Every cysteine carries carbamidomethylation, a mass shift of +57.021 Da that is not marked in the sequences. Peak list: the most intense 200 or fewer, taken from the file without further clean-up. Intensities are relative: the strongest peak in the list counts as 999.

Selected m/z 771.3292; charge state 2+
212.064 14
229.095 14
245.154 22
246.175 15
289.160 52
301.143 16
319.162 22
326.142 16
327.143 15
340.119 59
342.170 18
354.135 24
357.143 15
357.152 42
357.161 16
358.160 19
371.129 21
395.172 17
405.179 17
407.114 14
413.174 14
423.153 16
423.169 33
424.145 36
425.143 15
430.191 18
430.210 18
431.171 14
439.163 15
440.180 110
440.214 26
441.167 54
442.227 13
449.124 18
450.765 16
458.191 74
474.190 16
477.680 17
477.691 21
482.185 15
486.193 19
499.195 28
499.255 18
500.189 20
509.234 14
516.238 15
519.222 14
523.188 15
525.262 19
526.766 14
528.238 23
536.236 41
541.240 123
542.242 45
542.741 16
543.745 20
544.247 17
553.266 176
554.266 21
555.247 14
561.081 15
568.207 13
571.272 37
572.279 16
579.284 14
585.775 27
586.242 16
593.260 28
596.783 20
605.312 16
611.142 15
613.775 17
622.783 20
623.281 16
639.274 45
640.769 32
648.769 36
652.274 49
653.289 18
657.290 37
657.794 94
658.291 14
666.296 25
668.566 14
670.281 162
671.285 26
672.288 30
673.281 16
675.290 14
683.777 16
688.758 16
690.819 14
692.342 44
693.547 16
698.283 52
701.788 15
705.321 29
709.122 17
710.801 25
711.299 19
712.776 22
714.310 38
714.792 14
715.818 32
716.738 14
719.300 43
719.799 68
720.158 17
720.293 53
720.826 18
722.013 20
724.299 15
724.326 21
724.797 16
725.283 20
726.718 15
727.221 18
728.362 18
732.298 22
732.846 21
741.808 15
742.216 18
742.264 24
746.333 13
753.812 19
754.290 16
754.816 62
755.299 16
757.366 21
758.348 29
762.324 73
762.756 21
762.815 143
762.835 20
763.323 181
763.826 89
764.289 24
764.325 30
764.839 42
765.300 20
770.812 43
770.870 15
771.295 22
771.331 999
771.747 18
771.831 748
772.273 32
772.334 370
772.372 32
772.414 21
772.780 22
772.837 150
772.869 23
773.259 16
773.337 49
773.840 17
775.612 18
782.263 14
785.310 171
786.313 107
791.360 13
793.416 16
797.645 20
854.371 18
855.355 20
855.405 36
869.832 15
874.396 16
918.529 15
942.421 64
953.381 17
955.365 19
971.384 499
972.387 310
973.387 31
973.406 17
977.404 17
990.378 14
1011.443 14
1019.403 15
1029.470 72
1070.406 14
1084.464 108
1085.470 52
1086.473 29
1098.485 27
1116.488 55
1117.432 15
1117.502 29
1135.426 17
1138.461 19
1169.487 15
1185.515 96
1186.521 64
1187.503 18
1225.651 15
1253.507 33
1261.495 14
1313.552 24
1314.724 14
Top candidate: NNQTIWDEHDNR, high, 99%
PTMs: none; Elemental formula: C63H92N22O24; Monoisotopic mass: 1540.6655 Da; Explained intensity: 61%; Bonds covered: 10 of 11; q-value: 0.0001; Precursor neutral mass: 1540.644 Da; Specificity: one end was not made by the enzyme; Residues whose order the peaks leave open: N11-R12
Ion assignments: y2 (289.160); y4 (541.240); y5 (670.281); y6 (785.310); y7 (971.384); y7^2 (486.193); y8 (1084.464); y9 (1185.515); y9^2 (593.260); y10 (1313.552); y10^2 (657.290); y11^2 (714.310); b2 (229.095); b3 (357.152); b4 (458.191); b5 (571.272); b6 (757.366); b9 (1138.461); b10 (1253.507); y5-18 (652.274); y7-18 (953.381); y7-17^2 (477.691); y10-17^2 (648.769); b2-17 (212.064); b3-17 (340.119); b4-18 (440.180); b4-17 (441.167); b5-18 (553.266); b7-18 (854.371); b7-17 (855.355); p-18^2 (762.324); p-17^2 (762.815); p^2 (771.331); TIWD internal (516.238); WDEH internal (568.207); y4+i (542.242); b5-18+i (554.266); b5+i (572.279); y5+i (671.285); p-17^2+i (763.323); p-17^2+2i (763.826); p-17^2+3i (764.325); p^2+i (771.831); p^2+2i (772.334); y6+i (786.313); y7+i (972.387); y7+2i (973.387); y8+i (1085.470); y8+2i (1086.473); y9+i (1186.521)

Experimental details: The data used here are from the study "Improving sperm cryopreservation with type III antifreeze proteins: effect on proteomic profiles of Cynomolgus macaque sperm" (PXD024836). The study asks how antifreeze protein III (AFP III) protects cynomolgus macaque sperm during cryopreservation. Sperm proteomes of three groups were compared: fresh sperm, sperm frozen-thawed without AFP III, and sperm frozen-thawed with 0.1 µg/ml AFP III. The sample: organism: Macaca fascicularis; material: sperm. Protease used: trypsin. Mass spectrometer used: timsTOF Pro.